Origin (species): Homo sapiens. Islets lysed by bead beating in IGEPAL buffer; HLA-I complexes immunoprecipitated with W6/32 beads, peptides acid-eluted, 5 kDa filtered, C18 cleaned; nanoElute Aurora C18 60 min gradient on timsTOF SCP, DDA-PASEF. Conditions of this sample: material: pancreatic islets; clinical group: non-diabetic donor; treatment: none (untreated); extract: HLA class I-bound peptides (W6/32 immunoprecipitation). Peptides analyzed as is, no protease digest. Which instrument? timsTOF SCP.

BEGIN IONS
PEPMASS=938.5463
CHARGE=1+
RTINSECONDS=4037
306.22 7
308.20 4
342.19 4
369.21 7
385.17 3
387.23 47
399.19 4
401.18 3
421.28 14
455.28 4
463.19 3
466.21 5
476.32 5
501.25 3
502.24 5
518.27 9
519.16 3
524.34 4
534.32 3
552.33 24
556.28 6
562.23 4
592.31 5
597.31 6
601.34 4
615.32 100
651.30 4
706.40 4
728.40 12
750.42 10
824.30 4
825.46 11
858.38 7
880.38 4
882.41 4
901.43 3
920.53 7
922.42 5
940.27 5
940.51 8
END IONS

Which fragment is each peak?
y4+ at 387.23, y5+ +M at 518.27, y6+ +P at 615.32, y7+ +L at 728.40, y8+ +P at 825.46, b4+ at 421.28, b5+ +M at 552.33, b7+ +PT at 750.42, y4-H2O+ at 369.21, y6-H2O+ at 597.31, prec-H2O+ at 920.53, int PLP at 308.20, int LPM at 342.19

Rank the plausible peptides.
LPLPMPTGL
Estimated confidence: very high

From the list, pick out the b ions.
b4, b5 and b7.